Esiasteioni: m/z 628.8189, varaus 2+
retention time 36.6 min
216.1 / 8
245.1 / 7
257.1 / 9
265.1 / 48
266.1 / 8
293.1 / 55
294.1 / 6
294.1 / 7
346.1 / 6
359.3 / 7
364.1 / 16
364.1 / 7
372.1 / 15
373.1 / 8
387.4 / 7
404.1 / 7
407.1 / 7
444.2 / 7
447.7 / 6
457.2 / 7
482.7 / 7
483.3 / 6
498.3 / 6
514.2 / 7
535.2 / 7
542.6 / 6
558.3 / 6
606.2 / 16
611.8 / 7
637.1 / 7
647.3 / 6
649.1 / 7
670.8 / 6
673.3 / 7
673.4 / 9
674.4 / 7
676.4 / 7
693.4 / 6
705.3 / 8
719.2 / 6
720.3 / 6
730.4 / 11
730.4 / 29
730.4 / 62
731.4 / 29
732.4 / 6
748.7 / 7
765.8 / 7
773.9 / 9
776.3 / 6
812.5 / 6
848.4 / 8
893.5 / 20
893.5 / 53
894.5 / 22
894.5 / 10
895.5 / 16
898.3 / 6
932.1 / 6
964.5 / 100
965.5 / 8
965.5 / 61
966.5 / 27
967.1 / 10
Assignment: YEAYGWQVLK
Conf.: 99%
PTMs: none
Chemical formula: C61H85N13O16
Monoisotopic mass: 1255.6237 Da
Share of listed intensity explained: 47%
Residues whose order the peaks leave open: Y1-E2, W6-Q7, V8-K10
Fragment assignments: 359.3 (y3); 673.4 (y5); 730.4 (y6); 893.5 (y7); 964.5 (y8); 482.7 (y8++); 293.1 (b2); 364.1 (b3); 898.3 (b7); 346.1 (b3-H2O); 265.1 (a2); 731.4 (y6 isotope); 894.5 (y7 isotope); 965.5 (y8 isotope)

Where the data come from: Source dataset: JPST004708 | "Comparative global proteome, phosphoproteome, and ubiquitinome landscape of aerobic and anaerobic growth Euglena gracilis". This sample is of Euglena gracilis origin. Recorded for this sample: strain: NIES-48; material: cells; treatment: anaerobic (sealed, dark, no shaking, 2 days); medium: nitrogen-free modified Cramer-Myers medium pH 3.5; extract: K-epsilon-GG ubiquitin remnant peptide enrichment; method: timsTOF HT, 60 min gradient, DDA. Enzymatic digestion was performed using trypsin. MS2 resolution: low (0.5 m/z tolerance).